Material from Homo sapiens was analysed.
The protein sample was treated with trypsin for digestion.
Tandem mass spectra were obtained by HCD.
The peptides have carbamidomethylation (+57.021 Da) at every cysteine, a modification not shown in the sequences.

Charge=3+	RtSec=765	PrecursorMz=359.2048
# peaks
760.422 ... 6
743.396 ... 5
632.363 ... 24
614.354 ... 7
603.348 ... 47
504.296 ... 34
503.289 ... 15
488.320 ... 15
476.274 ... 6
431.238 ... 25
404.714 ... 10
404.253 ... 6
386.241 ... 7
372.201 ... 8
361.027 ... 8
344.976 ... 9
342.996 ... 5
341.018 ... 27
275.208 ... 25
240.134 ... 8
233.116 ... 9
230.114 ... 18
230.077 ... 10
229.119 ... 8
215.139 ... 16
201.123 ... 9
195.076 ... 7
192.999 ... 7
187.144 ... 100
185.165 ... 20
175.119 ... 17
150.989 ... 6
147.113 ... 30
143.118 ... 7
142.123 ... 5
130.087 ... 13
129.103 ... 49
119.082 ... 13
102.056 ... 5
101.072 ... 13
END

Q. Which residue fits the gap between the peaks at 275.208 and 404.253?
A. Between the peaks lies a gap of 129.045, matching glutamate (E), for which the residue mass is 129.043.

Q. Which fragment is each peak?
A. y1 +K at 147.11; y2 +K at 275.21; y3 +E at 404.25; y5 +EV at 632.36; y6 +Q at 760.42; y7++ +T at 431.24; b2 +TL at 215.14; y1-H2O at 129.10; y1-NH3 at 130.09; y3-H2O at 386.24; y5-H2O at 614.35; y6-NH3 at 743.40; y6-NH3++ at 372.20; a2 at 187.14; int EV-CO at 201.12; int EV at 229.12; int TQ at 230.11; immonium Q at 101.07; immonium E at 102.06

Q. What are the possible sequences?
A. TLTQEVEKK
How sure: 0.99

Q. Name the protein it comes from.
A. ETS-related transcription factor Elf-1 (ELF1, P32519), residues 564 to 572.